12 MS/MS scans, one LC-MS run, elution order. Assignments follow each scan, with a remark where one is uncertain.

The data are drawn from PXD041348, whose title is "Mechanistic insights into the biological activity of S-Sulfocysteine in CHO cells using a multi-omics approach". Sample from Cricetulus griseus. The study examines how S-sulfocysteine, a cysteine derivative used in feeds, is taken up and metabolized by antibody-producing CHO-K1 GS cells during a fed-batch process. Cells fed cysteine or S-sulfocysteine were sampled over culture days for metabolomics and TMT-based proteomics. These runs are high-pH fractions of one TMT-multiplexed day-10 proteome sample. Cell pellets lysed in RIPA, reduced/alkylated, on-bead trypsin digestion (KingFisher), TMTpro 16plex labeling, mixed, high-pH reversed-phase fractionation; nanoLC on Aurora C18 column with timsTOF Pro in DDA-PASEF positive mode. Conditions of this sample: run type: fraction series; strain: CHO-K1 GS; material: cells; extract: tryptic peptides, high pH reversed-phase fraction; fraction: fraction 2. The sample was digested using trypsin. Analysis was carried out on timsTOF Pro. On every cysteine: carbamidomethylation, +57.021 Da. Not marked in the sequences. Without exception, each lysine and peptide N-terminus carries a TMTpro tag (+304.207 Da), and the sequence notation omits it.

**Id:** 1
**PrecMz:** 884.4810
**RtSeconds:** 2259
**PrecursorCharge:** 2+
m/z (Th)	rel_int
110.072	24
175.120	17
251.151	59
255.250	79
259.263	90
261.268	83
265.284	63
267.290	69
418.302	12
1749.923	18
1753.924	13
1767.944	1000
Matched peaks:
175.120  y1
418.302  b1
1767.944  p
110.072  H immonium
Leading candidate: LHSAAQQQGAEAPR (prob. 0.60) or another sequence or form (prob. 0.40)

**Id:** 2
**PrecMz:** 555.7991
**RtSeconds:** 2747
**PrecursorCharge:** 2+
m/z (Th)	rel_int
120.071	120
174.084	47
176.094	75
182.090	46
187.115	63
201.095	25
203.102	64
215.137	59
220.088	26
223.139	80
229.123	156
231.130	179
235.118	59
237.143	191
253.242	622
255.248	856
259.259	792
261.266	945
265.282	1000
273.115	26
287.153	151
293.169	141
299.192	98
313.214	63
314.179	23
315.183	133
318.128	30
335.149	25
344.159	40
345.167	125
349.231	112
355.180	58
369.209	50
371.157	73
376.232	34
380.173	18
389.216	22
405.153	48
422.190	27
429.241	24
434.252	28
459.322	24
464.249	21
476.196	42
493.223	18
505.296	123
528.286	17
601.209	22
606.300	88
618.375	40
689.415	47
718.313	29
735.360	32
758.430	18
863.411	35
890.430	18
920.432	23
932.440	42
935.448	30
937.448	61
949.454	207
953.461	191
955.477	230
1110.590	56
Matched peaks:
335.149  y2
422.190  y3
493.223  y4
606.300  y5
735.360  y6
505.296  b2
618.375  b3
689.415  b4
318.128  y2-NH3
405.153  y3-NH3
476.196  y4-NH3
718.313  y6-NH3
758.430  b5-H2O
1110.590  p
Leading candidate: AELASCR (prob. 0.90)

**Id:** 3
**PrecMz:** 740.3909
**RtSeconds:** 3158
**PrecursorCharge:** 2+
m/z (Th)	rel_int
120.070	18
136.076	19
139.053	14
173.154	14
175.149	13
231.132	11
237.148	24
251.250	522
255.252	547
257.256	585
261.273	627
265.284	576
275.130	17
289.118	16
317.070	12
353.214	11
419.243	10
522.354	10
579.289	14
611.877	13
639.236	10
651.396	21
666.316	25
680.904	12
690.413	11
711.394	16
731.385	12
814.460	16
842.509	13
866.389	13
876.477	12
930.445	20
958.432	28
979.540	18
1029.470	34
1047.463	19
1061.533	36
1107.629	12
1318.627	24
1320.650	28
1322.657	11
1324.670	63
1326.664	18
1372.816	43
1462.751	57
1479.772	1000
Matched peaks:
522.354  y2
651.396  y3
814.460  y4
1061.533  y6
579.289  b2
666.316  b3
958.432  b5
1029.470  b6
731.385  p-H2O²⁺
1479.772  p
136.076  Y immonium
Leading candidate: NCSYEAK (prob. 0.90)

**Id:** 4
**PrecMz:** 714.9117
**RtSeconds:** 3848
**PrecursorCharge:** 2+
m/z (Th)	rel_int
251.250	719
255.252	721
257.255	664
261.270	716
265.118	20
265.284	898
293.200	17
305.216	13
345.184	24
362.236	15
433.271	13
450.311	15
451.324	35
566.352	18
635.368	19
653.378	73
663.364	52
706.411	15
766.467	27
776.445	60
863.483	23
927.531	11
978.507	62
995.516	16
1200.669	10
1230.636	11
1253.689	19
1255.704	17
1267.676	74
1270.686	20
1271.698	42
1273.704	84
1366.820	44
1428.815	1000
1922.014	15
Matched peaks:
451.324  y1
566.352  y2
653.378  y3
766.467  y4
362.236  b1
433.271  b2
663.364  b4
776.445  b5
863.483  b6
978.507  b7
635.368  y3-H2O
706.411  p-NH3²⁺
1428.815  p
305.216  whole tag
Leading candidate: GATEISDK (prob. 0.90)

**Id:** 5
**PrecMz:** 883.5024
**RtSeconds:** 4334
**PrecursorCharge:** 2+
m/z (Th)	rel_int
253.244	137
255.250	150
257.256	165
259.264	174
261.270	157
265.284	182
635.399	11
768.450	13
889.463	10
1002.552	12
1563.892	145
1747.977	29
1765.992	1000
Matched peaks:
635.399  y3
889.463  b6
1002.552  b7
1563.892  b9
1765.992  p
Leading candidate: EQAGAQLEKPS (prob. 0.90)

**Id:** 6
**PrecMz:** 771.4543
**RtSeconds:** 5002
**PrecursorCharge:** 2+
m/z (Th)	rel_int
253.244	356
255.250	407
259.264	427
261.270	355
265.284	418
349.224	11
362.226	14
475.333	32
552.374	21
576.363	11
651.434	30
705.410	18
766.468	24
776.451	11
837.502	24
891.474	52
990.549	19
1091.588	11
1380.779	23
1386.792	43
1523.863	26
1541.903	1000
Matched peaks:
552.374  y2
651.434  y3
766.468  y4
837.502  y5
576.363  b3
705.410  b4
776.451  b5
891.474  b6
990.549  b7
1091.588  b8
1541.903  p
Leading candidate: GLTEADVTK (prob. 0.90)

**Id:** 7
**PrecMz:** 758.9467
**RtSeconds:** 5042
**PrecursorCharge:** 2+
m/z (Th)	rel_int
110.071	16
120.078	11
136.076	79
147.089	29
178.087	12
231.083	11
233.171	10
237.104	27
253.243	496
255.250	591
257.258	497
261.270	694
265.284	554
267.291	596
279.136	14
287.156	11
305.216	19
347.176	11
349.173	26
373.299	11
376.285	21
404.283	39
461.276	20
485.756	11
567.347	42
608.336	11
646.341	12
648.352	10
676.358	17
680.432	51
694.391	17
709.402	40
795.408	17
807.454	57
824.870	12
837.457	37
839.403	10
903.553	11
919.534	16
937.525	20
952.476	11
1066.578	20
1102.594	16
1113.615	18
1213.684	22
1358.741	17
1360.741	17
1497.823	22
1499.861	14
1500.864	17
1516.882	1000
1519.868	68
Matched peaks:
709.402  y3
837.457  y4
1113.615  y6
404.283  b1
567.347  b2
680.432  b3
937.525  b5
1066.578  b6
919.534  b5-H2O
376.285  a1
1516.882  p
136.076  Y immonium
305.216  whole tag
Leading candidate: VYIQEEK (prob. 0.90)

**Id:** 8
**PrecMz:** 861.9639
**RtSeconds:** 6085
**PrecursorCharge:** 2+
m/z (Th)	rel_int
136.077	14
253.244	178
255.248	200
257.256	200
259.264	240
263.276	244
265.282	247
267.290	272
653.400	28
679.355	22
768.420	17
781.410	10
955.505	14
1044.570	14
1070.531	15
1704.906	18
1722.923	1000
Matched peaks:
653.400  y3
768.420  y4
1044.570  y6
679.355  b4
955.505  b6
1070.531  b7
1722.923  p
136.077  Y immonium
Leading candidate: TSADYIDAMK (prob. 0.90)

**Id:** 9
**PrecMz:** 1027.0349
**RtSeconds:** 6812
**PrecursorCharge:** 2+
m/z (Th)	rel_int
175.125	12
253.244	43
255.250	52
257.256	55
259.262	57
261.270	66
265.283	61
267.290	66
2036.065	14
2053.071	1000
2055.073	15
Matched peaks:
2053.071  p
Leading candidate: IQCEENLTPVIGGYR (prob. 0.60) or another sequence or form (prob. 0.40)

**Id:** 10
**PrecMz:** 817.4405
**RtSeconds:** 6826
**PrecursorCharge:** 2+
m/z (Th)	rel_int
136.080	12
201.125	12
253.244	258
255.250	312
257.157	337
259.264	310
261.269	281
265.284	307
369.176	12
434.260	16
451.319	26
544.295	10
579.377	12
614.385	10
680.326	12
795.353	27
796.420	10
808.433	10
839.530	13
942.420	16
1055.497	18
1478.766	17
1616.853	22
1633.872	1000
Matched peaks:
451.319  y1
579.377  y2
839.530  y4
434.260  b1
680.326  b3
795.353  b4
942.420  b5
1055.497  b6
808.433  p-H2O²⁺
1633.872  p
Leading candidate: EMDDFLQK (prob. 0.90)

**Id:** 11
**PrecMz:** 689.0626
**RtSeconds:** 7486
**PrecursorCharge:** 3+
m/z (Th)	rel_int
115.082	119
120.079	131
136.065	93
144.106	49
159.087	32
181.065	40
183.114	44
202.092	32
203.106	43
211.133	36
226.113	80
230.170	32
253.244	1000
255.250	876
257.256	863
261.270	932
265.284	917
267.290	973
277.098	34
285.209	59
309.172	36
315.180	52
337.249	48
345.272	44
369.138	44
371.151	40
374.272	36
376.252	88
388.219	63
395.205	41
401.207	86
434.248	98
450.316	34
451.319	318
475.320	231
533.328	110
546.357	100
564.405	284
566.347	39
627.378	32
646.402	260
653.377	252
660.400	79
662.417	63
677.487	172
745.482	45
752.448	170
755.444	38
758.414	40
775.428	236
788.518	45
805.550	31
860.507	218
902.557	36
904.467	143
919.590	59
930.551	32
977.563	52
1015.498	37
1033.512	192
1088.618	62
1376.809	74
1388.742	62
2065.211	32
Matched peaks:
451.319  y1
566.347  y2
653.377  y3
752.448  y4
977.563  y6
533.328  b2
646.402  b3
745.482  b4
860.507  b5
1088.618  b7
758.414  y11-NH3²⁺
Leading candidate: EVLVDIDPQVSDK (prob. 0.90)

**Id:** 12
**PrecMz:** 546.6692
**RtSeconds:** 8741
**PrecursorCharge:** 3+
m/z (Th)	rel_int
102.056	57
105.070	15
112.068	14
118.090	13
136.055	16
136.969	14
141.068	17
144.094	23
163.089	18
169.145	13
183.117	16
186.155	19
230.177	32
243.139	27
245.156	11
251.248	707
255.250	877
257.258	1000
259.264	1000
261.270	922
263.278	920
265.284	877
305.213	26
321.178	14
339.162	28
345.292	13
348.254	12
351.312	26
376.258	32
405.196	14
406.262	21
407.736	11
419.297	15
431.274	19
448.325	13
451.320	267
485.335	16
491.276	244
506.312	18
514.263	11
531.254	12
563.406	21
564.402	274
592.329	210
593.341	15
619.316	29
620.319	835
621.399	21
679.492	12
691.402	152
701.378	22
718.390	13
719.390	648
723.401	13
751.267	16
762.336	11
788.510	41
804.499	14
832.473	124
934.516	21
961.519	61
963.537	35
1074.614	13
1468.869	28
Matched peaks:
451.320  y1
564.402  y2
376.258  b1
491.276  b2
620.319  b3
719.390  b4
832.473  b5
961.519  b6
1074.614  b7
788.510  y4-H2O
701.378  b4-H2O
348.254  a1
592.329  a3
102.056  E immonium
305.213  whole tag
Leading candidate: ADEVLEILK (prob. 0.99)